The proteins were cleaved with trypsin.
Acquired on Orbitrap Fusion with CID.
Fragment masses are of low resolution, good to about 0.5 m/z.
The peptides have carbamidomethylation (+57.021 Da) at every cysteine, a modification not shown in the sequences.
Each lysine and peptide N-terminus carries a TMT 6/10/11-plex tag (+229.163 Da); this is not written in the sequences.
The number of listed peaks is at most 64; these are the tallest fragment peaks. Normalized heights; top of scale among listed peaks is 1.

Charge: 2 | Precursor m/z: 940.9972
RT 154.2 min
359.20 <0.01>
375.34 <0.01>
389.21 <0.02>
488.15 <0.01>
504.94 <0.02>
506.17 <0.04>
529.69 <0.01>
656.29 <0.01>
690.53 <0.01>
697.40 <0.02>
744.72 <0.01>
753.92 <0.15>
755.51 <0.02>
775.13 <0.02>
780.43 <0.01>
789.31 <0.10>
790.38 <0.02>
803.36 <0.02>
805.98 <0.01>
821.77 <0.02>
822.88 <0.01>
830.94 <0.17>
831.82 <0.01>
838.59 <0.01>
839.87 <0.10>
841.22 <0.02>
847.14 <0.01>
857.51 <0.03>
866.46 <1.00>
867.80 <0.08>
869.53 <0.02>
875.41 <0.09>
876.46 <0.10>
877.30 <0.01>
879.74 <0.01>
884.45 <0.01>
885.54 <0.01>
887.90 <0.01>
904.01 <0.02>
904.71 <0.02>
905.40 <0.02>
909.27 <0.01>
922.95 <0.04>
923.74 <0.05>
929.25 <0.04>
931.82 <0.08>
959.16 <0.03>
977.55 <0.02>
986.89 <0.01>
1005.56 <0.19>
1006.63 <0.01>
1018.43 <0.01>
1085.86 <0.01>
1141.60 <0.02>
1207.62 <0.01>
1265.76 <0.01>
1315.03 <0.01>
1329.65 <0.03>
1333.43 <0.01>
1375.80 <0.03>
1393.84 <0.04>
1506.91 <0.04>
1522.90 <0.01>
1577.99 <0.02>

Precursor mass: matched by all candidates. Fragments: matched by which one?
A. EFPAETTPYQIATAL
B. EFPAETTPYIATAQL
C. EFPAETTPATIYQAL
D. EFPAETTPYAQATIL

A: EFPAETTPYQIATAL. The number of matched b and y ions is 16 for A, 11 for B, 10 for C and 11 for D.

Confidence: 0.99
Peak assignments: b2 = 506.17, y8 or a6 = 876.46, parent-H2O^2 = 931.82, b7 = 1005.56, b7+i = 1006.63, b10 = 1393.84, b11 = 1506.91